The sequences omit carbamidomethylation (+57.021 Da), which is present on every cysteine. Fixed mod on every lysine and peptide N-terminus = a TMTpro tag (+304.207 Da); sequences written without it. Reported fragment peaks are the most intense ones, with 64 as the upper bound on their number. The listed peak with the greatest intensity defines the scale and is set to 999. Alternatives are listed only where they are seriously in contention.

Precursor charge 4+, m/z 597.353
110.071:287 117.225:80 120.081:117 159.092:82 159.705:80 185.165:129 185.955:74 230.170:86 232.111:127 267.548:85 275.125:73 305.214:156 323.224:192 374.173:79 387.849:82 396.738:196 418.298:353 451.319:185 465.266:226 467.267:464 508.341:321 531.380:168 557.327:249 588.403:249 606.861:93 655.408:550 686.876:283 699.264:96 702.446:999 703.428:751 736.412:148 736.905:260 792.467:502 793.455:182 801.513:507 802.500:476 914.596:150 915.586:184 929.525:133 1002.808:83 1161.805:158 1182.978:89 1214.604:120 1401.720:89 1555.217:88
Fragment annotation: 451.32 -> y1, 508.34 -> y2, 655.41 -> y3, 792.47 -> y4, 396.74 -> y4++, 929.53 -> y5, 465.27 -> y5++, 557.33 -> y7++, 606.86 -> y8++, 686.88 -> y9++, 736.41 -> y10++, 418.30 -> b1, 531.38 -> b2, 588.40 -> b3, 703.43 -> b4, 802.50 -> b5, 915.59 -> b6, 275.13 -> int HH, 110.07 -> immonium H, 120.08 -> immonium F, 305.21 -> cleaved tag
Call: LLGN[Deamidated]VLVCVLAHHFGK
Chance of being right: 80%
Precursor neutral mass: 2385.383 Da

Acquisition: Species sampled: Homo sapiens. The protein sample was treated with trypsin for digestion. Precursors were fragmented using HCD; instrument: Orbitrap Exploris 480.